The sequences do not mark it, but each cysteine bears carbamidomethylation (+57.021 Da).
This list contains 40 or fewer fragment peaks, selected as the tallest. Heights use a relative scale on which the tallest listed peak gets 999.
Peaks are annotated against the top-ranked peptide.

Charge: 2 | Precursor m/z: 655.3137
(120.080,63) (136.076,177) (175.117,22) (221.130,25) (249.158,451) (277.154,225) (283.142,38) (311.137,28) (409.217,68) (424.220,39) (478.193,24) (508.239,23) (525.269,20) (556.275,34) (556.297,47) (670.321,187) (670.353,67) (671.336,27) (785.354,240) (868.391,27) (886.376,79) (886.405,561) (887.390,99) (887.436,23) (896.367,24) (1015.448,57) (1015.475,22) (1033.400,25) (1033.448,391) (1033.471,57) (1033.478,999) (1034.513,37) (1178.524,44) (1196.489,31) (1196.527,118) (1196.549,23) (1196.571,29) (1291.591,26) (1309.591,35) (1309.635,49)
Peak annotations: 175.12 y1; 409.22 y3; 670.32 y5; 785.35 y6; 886.41 y7; 1033.47 y8; 1196.53 y9; 277.15 b2; 424.22 b3; 525.27 b4; 868.39 y7-H2O; 1015.45 y8-H2O; 508.24 y8-H2O++; 1178.52 y9-H2O; 249.16 a2; 283.14 YF-CO internal; 311.14 YF internal; 478.19 FTDN internal; 120.08 imm(F); 136.08 imm(Y)
First choice: LYFTDNFYAR
Estimated confidence: almost certain, 99%
Elemental formula: C63H84N14O17
Bonds covered: 7 of 9
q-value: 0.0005
Observed mass: 1308.613 Da
Order not fixed by the main ion series: N6-F7, Y8-A9

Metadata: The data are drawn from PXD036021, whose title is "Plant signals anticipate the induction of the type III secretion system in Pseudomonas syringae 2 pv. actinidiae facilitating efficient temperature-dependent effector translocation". Derived from Pseudomonas syringae. The enzyme used for digestion was trypsin. Spectra were acquired on TripleTOF 5600.